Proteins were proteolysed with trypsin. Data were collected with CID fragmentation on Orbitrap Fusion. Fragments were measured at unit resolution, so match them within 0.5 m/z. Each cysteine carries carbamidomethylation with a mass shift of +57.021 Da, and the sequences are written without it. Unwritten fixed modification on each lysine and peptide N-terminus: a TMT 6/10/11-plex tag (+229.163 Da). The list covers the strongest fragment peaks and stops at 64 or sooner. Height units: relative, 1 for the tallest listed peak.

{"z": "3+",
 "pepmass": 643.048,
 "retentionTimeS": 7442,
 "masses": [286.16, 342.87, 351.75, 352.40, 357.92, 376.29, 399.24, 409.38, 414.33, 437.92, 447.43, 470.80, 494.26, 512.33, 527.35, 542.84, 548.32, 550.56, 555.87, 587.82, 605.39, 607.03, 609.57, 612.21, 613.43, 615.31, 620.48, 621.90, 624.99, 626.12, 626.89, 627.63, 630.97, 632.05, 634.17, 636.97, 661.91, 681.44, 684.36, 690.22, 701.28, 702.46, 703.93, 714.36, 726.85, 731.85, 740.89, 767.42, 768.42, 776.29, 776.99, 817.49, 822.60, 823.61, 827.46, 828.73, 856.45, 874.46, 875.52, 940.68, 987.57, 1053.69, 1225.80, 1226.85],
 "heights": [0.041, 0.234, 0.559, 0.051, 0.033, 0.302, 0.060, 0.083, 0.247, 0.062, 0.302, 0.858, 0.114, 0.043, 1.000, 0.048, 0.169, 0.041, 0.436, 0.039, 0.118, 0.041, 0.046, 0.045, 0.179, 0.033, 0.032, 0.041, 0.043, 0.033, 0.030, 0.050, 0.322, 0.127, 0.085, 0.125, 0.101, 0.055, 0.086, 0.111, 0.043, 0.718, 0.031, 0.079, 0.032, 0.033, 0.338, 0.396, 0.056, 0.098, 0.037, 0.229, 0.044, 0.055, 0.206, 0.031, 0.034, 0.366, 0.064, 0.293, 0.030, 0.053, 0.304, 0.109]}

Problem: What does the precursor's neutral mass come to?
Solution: It comes to 1926.122 Da, via (m/z − 1.00728) × 3.

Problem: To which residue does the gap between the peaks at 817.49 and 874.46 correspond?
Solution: The observed gap, 56.97, agrees with the residue mass of glycine (G), 57.02.

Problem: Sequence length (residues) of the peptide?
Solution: The peptide is 15 residues long.

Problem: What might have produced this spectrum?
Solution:
1) GDVNVLLLGDPGTAK (very high)

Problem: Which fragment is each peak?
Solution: b8(2+) 527.35 | b7(2+) 470.80 | y5 702.46 | y5(2+) 351.75 | b9(2+) 555.87 | b14-H2O(2+) 767.42 | y7 874.46 | b13(2+) 740.89 | b10 1225.80 | y2 447.43 | y1 376.29 | b7 940.68 | b6(2+) 414.33 | y6 817.49 | b6 827.46 | b10(2+) 613.43 | y3 548.32 | precursor-H2O(3+) 636.97 | y4 605.39 | y8(2+) 494.26 | b12(2+) 690.22 | b10 M+1 1226.85 | b11(2+) 661.91 | b14(2+) 776.29 | y5-H2O 684.36 | y6(2+) 409.38 | b5 714.36 | y7 M+1 875.52 | y7(2+) 437.92 | b12-H2O(2+) 681.44 | b8 1053.69 | y7-H2O 856.45 | b4 615.31 | y8 987.57

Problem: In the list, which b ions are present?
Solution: b4, b5, b6, b7, b8, b9, b10, b11, b12, b13 and b14.